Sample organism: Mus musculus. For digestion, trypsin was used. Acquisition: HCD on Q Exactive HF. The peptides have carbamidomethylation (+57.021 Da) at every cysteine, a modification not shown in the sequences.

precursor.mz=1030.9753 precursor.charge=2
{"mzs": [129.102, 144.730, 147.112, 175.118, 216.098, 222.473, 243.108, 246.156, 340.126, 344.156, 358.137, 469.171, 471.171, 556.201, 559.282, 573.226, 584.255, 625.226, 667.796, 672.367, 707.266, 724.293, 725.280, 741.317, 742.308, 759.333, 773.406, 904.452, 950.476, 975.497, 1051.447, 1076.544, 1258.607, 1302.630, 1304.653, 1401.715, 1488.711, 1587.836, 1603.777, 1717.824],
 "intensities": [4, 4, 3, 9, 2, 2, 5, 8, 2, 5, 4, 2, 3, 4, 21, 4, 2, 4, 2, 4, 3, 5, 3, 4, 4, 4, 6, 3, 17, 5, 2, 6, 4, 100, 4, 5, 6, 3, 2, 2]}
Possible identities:
* TNQNDSVPETAMTLPSEAR	99%
Chemical formula: C83H137N25O34S
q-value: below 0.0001
Protein match: Leucine-rich repeat-containing protein 40 (Lrrc40, Q9CRC8)
Species: Mus musculus
Stretches of unproven order: T1-N2, P8-E9, P15-E17
Fragment ions:
* 175.118 = y1
* 216.098 = b2
* 243.108 = internal NQ
* 246.156 = y2
* 344.156 = b3
* 358.137 = internal QND
* 556.201 = b5-NH3
* 559.282 = y5
* 573.226 = b5
* 672.367 = y6
* 741.317 = b7-H2O
* 742.308 = b7-NH3
* 759.333 = b7
* 773.406 = y7
* 904.452 = y8
* 975.497 = y9
* 1076.544 = y10
* 1302.630 = y12
* 1401.715 = y13
* 1488.711 = y14
* 1603.777 = y15
* 1717.824 = y16